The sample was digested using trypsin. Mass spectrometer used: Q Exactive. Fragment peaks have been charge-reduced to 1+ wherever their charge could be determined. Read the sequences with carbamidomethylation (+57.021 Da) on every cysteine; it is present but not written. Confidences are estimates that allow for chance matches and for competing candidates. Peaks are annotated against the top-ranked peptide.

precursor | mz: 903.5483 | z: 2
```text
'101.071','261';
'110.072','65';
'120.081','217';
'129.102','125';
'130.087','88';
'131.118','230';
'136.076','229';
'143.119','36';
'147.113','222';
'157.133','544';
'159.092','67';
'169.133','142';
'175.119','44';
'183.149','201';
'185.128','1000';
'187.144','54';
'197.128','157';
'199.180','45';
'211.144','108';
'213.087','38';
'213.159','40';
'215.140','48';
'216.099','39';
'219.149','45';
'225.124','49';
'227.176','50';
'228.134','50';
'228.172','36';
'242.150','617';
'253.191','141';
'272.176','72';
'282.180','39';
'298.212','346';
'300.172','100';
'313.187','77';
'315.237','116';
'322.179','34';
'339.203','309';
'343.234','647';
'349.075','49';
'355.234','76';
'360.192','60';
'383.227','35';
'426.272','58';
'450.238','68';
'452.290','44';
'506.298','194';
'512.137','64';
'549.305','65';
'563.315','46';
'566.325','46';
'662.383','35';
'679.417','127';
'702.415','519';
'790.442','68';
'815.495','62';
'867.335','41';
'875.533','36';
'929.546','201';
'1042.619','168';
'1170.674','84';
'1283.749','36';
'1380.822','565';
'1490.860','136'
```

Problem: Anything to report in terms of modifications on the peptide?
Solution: None.

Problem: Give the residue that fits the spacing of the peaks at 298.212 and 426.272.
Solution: The difference is 128.060, which corresponds to glutamine (Q), residue mass 128.059.

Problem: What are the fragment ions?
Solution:
mz,ion
185.128,b2+
343.234,y3+
242.150,int LQ
1380.822,y12+
157.133,a2+
702.415,y6+
298.212,b3+
339.203,int LQP
101.071,imm(Q)
136.076,imm(Y)
147.113,y1+
183.149,int PL-CO
929.546,y8+
506.298,y4+
1042.619,y9+
197.128,int PV
169.133,int PV-CO
129.102,y1-H2O+
211.144,int PL
130.087,y1-NH3+
1170.674,y10+
355.234,int LLQ
815.495,y7+
360.192,int PVY
426.272,b4+
228.134,int LN
227.176,int LL
566.325,int PLQLN
199.180,int LL-CO
228.172,y2-H2O+
1283.749,y11+

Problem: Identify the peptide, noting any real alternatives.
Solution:
#1 ALLQPLQLNLPVYPVK - near certain, 99%

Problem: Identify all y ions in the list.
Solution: y1, y3, y4, y6, y7, y8, y9, y10, y11 and y12.

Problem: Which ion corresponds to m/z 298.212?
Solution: At m/z 298.212: b3+, corresponding to the first 3 residues (ALL), charge 1+.

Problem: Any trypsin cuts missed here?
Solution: No missed cleavages.

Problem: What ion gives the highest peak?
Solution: The m/z 185.128 peak is b2+, meaning the first 2 residues (AL), charge 1+.